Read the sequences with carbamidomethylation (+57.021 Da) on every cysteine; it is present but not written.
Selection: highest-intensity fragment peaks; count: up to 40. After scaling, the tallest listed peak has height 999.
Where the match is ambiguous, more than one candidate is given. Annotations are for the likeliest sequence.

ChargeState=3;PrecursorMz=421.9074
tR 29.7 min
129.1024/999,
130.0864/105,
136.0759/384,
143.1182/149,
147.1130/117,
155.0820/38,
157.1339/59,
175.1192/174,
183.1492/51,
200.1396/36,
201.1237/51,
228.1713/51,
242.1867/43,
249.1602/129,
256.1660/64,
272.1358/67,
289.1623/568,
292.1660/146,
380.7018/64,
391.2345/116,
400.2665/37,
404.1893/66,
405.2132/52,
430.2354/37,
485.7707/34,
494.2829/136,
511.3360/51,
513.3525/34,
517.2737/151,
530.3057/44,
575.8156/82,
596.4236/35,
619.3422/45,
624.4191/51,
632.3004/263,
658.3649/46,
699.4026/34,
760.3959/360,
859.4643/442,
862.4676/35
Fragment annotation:
m/z 175.12: y1 +R
m/z 289.16: y2 +N
m/z 404.19: y3 +D
m/z 517.27: y4 +L
m/z 632.30: y5 +D
m/z 760.40: y6 +K
m/z 380.70: y6(2+)
m/z 859.46: y7 +V
m/z 430.24: y7(2+)
m/z 494.28: y8(2+) +K
m/z 575.82: y9(2+) +Y
m/z 272.14: y2-NH3
m/z 485.77: y8-NH3(2+)
m/z 249.16: a2
m/z 228.17: KV internal
m/z 292.17: YK internal
m/z 391.23: YKV internal
m/z 136.08: immonium Y
ID: IYKVKDLDNR - 0.99
Monoisotopic mass: 1262.6983 Da | Precursor error: +1.6 ppm | Intensity explained: 60% | Bond coverage: 9 of 9 | Protein: Dolichyl-diphosphooligosaccharide--protein glycosyltransferase subunit STT3A (STT3A, P46977) | Organism: Homo sapiens | Observed mass: 1262.700 Da

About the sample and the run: In terms of species, the sample is from Homo sapiens. The sample: clinical group: histologically normal; time: fetal; material: liver; extract: basic reversed-phase peptide fractionation; method: basic reversed-phase fractionation, LTQ Orbitrap Elite; fraction: 19. enzyme=trypsin. Fragmentation was carried out by HCD.